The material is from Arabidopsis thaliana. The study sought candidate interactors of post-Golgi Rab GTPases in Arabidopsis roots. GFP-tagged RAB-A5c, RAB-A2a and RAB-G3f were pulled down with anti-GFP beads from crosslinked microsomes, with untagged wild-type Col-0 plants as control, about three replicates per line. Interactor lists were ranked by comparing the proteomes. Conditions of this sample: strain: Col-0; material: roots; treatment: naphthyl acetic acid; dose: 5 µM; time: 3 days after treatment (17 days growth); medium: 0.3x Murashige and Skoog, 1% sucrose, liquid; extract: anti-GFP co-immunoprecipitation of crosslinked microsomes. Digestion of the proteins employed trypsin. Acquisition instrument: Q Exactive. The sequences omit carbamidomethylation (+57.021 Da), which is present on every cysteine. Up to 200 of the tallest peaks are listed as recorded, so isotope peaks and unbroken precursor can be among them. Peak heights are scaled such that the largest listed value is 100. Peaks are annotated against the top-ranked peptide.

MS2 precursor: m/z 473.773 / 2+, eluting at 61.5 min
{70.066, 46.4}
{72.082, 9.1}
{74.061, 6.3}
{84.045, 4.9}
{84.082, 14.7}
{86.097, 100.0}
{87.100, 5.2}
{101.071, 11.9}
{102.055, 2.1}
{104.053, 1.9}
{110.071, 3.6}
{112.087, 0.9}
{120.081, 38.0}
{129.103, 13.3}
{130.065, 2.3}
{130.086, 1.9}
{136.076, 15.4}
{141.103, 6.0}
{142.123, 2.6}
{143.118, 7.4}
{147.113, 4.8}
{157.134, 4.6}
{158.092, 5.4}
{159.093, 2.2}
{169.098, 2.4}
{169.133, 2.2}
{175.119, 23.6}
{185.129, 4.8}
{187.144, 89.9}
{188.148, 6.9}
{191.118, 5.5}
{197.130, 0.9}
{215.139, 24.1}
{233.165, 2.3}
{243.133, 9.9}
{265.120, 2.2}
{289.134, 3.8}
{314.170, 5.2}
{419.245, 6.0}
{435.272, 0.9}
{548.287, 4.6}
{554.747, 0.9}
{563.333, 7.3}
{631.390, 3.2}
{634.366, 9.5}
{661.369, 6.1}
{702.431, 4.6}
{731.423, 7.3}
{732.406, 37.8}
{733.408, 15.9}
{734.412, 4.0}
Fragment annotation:
imm L/I	86.097
a2	187.144
y6	732.406
b2	215.139
y1	175.119
y6 isotope	733.408
internal LE	243.133
a2 isotope	188.148
a1	74.061
y5	661.369
y3	419.245
y1-NH3	158.092
internal ALE	314.170
imm L/I isotope	87.100
imm E-H2O	84.045
internal IA	185.129
y4	548.287
internal IA-CO	157.134
y6 2nd isotope	734.412
y2-NH3	289.134
imm E	102.055
imm M	104.053
imm R-NH3	112.087
b2-H2O	197.130
Proposed peptide: TIALELMR
Certainty: 99%
Theoretical neutral mass: 945.5317 Da
Bonds covered: 5 of 7
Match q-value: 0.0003
Neutral mass: 945.531 Da
Order not shown by the fragments: T1-I2, L6-M7